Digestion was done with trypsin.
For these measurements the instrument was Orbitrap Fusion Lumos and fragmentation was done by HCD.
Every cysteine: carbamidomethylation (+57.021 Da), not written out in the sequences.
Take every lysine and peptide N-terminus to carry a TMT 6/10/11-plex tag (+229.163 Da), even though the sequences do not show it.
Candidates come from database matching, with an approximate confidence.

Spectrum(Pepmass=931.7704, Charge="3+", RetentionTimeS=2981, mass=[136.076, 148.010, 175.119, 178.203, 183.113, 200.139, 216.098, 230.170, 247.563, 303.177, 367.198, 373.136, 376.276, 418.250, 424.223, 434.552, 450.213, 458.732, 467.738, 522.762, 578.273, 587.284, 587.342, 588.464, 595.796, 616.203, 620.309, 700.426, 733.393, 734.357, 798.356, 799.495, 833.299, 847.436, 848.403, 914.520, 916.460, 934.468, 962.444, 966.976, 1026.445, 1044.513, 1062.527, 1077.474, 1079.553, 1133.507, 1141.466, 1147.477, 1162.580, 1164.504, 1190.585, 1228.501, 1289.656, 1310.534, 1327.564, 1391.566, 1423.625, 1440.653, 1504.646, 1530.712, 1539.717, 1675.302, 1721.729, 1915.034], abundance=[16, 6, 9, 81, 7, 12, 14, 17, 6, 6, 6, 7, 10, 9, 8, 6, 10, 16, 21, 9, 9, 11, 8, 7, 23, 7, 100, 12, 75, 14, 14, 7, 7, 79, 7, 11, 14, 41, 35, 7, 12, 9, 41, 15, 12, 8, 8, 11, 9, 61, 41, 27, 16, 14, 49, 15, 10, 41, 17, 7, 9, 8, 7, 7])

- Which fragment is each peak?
  175.119 (y1); 303.177 (y2); 450.213 (y3); 578.273 (y4); 798.356 (y6); 1026.445 (y8); 1141.466 (y9); 1228.501 (y10); 1391.566 (y11); 1504.646 (y12); 418.250 (b2); 620.309 (b4); 733.393 (b5); 847.436 (b6); 934.468 (b7); 1062.527 (b8); 1190.585 (b9); 1289.656 (b10); 734.357 (y6-CH4SO); 848.403 (y7-CH4SO); 962.444 (y8-CH4SO); 1077.474 (y9-CH4SO); 1164.504 (y10-CH4SO); 1327.564 (y11-CH4SO); 1440.653 (y12-CH4SO); 1539.717 (y13-CH4SO); 916.460 (b7-H2O); 1044.513 (b8-H2O); 216.098 (int(SQ)); 136.076 (Y immonium); 230.170 (tag ion)

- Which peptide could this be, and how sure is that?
  #1 TSSDLNSQQVLYSDNNGYQM[Oxidation]QR: 99%

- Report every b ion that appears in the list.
  b2, b4, b5, b6, b7, b8, b9 and b10.

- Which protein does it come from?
  Epididymis-specific alpha-mannosidase (Man2b2, O54782), residues 729 to 750.

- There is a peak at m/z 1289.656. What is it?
  The identity of the m/z 1289.656 peak is b10: the first 10 residues (TSSDLNSQQV), charge 1+.